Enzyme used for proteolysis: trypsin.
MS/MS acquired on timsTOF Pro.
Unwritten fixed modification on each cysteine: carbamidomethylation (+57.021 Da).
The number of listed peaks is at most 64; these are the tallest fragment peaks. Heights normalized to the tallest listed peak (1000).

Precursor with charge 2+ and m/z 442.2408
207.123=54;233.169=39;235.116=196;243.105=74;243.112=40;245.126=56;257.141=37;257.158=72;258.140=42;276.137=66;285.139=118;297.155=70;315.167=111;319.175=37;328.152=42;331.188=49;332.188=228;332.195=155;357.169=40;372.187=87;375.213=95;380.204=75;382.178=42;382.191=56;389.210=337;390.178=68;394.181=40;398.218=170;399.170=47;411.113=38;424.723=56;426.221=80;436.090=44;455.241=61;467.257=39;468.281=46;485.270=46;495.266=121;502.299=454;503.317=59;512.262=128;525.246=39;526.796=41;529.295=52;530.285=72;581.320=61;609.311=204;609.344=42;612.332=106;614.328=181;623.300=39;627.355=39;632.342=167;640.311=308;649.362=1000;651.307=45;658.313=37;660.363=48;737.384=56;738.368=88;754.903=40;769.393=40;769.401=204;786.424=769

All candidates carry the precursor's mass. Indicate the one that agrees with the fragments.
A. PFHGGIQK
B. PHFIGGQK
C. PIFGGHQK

The answer is B. Matched b and y ions: 6 for A, 10 for B and 3 for C.

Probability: 99%
What each peak is: 649.362 y6; 786.424 y7; 502.299 y5; 389.210 y4; 609.311 b6; 769.401 y7-NH3; 235.116 b2; 398.218 int. HFI; 632.342 y6-NH3; 332.195 y3; 495.266 b4; 315.167 y3-NH3; 372.187 y4-NH3; 257.158 y2-H2O; 455.241 int. HFIG; 581.320 a6; 382.191 b3; 737.384 b7; 207.123 a2; 485.270 y5-NH3; 258.140 y2-NH3